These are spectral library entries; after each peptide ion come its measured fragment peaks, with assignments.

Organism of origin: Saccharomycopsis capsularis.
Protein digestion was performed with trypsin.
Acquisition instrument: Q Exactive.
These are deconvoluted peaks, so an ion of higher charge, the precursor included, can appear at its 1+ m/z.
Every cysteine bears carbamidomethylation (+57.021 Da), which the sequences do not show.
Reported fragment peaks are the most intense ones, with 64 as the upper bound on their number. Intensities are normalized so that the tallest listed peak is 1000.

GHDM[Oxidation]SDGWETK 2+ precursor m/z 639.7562
{102.055, 55} imm(E)
{110.071, 175} imm(H)
{122.071, 136}
{129.102, 348} y1-H2O
{130.065, 92}
{130.086, 170} y1-NH3
{136.075, 73}
{147.112, 368} y1
{150.065, 96}
{159.091, 131} imm(W)
{167.056, 55}
{167.092, 336} a2
{178.060, 337}
{195.087, 1000} b2
{209.091, 32}
{230.149, 75} y2-H2O
{248.159, 394} y2
{262.138, 67}
{292.102, 127} b3-H2O
{306.185, 33}
{310.114, 179} b3
{310.175, 120}
{312.181, 60}
{324.118, 73}
{329.189, 39}
{340.145, 100}
{359.191, 74} y3-H2O
{367.161, 63}
{375.222, 54}
{395.157, 190}
{427.207, 52}
{534.965, 38}
{535.974, 42}
{563.277, 36} y4
{590.230, 98}
{611.244, 85} y10²⁺
{620.303, 112} y5
{622.231, 62}
{736.272, 35}
{789.391, 32}
{822.346, 94}
{905.388, 101}
{967.355, 36} b9-CH4SO
{1002.409, 62}
{1020.422, 198} y9-CH4SO
{1021.412, 95}
{1084.417, 83} y9
{1214.500, 194}
Confidence in the match: confident

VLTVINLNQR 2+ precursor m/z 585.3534
{102.201, 25}
{103.009, 23}
{129.102, 48}
{134.659, 25}
{155.118, 71}
{173.128, 457} int. TV-CO
{175.119, 176} y1
{183.113, 47} int. TV-H2O
{185.164, 968} a2
{187.143, 61} int. LT-CO
{197.128, 33} int. LT-H2O
{200.139, 29} int. IN-CO
{201.123, 226} int. TV
{204.135, 29}
{213.159, 614} b2
{215.139, 83} int. LT
{228.133, 41} int. IN
{243.133, 25}
{296.196, 477} b3-H2O
{303.176, 69} y2
{314.206, 255} b3
{315.167, 30}
{367.271, 76}
{368.009, 28}
{395.264, 122} b4-H2O
{417.217, 124} y3
{427.404, 28}
{530.302, 161} y4
{535.380, 27}
{627.319, 66} y5-NH3
{644.344, 701} y5
{688.385, 42}
{757.430, 1000} y6
{856.496, 430} y7
{936.442, 34}
{941.390, 33}
{957.544, 881} y8
Confidence in the match: confident